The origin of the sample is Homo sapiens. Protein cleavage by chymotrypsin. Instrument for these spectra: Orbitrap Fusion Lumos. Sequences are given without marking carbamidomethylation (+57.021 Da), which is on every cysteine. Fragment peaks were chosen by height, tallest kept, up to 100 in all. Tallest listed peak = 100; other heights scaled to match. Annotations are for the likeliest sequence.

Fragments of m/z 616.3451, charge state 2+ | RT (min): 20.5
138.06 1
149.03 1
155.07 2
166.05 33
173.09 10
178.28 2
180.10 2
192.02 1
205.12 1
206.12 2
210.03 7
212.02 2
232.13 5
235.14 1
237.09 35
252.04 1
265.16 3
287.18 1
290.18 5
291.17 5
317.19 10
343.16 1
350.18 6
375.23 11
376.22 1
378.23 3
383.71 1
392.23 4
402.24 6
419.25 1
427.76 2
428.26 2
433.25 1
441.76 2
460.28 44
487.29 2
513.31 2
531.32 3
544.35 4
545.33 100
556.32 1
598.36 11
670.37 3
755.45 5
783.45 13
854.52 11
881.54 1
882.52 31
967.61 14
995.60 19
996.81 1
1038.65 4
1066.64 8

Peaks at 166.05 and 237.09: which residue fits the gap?
The interval measures 71.04 and matches alanine (A), residue mass 71.04.

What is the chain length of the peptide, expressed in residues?
11 amino acid residues.

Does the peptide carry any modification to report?
Yes, modified as follows: oxidation on M11.

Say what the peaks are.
{"237.09": "y2", "166.05": "y1", "882.52": "b8", "995.60": "b9", "967.61": "a9", "783.45": "b7", "854.52": "a8", "173.09": "y2-CH4SO", "1066.64": "b10", "350.18": "y3", "392.23": "b7++", "1038.65": "a10", "670.37": "b6", "441.76": "b8++", "433.25": "b8-NH3++", "383.71": "b7-NH3++", "556.32": "b5"}

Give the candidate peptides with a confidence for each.
ANRLTNLVIAM[Oxidation]
Reliability: 0.99
Competing matches: none

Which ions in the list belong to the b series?
b5, b6, b7, b8, b9 and b10.